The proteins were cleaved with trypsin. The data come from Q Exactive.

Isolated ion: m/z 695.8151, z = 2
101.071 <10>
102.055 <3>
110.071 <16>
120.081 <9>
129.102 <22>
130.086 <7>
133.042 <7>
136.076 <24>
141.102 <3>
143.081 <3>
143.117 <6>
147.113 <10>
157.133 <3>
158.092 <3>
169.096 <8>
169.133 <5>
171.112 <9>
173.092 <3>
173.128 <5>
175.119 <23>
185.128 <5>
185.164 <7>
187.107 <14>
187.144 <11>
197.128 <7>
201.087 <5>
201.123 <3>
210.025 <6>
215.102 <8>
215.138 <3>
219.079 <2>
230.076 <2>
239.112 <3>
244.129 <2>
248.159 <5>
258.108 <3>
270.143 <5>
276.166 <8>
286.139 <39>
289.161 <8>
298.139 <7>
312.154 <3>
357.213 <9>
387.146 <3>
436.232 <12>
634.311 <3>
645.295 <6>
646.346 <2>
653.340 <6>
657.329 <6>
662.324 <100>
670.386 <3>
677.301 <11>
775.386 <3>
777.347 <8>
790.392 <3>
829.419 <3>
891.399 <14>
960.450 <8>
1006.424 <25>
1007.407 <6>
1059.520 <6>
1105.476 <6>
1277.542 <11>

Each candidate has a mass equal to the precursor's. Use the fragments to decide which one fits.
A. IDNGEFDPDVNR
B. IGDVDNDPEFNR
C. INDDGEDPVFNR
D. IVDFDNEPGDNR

B, sequence IGDVDNDPEFNR. Matched b and y ions by option: 3 for A, 11 for B, 4 for C and 3 for D.

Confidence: 99%
Ions assigned: 662.324 is y5, 286.139 is b3, 1006.424 is y8, 175.119 is y1, 891.399 is y7, 187.107 is internal DV-CO, 436.232 is y3, 1277.542 is y11, 171.112 is b2, 120.081 is immonium F, 777.347 is y6, 215.102 is internal DV, 289.161 is y2, 645.295 is y5-NH3, 1105.476 is y9, 143.117 is a2, 102.055 is immonium E, 158.092 is y1-NH3, 230.076 is internal DN